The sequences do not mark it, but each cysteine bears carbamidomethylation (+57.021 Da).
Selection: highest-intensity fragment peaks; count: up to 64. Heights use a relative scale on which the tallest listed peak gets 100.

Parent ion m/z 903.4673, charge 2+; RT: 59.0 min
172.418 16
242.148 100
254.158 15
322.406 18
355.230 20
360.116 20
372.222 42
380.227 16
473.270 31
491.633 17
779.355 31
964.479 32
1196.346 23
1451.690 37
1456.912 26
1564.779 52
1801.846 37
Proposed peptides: {"LQLASTDLSFQETPQK": "probable"}
Mods: none; Formula: C79H128N20O28; Calculated mass: 1804.9207 Da; Error: -0.4 ppm; Bonds covered: 5 of 15; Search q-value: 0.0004; Precursor neutral mass: 1804.920 Da
Peak labels:
ion	m/z
b2	242.148
b3	355.230
y3	372.222
y4	473.270
y8	964.479
y13	1451.690
y14	1564.779

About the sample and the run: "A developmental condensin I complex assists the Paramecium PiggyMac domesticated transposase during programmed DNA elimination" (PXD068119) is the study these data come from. The sample was sourced from Paramecium tetraurelia. Proteins were proteolysed with trypsin. Mass spectrometer: timsTOF Pro 2.